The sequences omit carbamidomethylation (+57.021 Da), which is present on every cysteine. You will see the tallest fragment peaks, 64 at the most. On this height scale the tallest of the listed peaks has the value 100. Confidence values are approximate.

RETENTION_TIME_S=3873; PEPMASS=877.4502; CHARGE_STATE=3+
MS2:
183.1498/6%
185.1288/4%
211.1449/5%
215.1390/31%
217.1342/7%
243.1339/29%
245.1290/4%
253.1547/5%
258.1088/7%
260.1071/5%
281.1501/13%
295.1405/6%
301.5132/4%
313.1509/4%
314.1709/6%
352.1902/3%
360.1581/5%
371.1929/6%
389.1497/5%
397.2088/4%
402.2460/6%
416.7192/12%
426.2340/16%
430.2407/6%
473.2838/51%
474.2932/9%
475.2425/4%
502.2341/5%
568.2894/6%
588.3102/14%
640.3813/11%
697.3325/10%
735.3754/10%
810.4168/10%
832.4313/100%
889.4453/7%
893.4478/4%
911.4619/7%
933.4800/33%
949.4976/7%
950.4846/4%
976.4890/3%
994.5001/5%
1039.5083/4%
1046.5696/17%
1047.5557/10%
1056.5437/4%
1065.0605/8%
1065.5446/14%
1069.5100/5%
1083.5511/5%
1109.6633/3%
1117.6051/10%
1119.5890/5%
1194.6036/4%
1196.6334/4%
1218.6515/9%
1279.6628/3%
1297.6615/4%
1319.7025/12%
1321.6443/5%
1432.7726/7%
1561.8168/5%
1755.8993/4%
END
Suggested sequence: LEAGMPLYGHELTTALTPFDAGLGR
Chance of being right: 99%
Chemical formula: C118H184N30O36S
Matched peaks: 402.2460 -> y4 | 473.2838 -> y5 | 588.3102 -> y6 | 735.3754 -> y7 | 832.4313 -> y8 | 416.7192 -> y8++ | 933.4800 -> y9 | 1046.5696 -> y10 | 1117.6051 -> y11 | 1218.6515 -> y12 | 1319.7025 -> y13 | 1432.7726 -> y14 | 1561.8168 -> y15 | 1755.8993 -> y17 | 1065.0605 -> y20++ | 1194.6036 -> y23++ | 243.1339 -> b2 | 314.1709 -> b3 | 371.1929 -> b4 | 502.2341 -> b5 | 1069.5100 -> b10 | 1056.5437 -> y20-NH3++ | 215.1390 -> a2 | 183.1498 -> int(PL-CO) | 211.1449 -> int(PL) | 217.1342 -> int(PF-CO) | 245.1290 -> int(PF) | 258.1088 -> int(EAG) | 260.1071 -> int(AGM) | 360.1581 -> int(PFD) | 389.1497 -> int(EAGM) | 568.2894 -> int(PLYGH) | 697.3325 -> int(PLYGHE)
Probably mixed in: IAAAHGATAGQVALAWVQQQADVHGLTVVPIPGTR [z=4] - 185.1288 -> b2 | 430.2407 -> y4 | 640.3813 -> y6 | 1109.6633 -> y11 | 1119.5890 -> b13

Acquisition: Species: Streptomyces peucetius subsp. caesius. Peptides were produced with trypsin as the protease. Fragmentation was carried out by HCD, with Q Exactive HF as the instrument.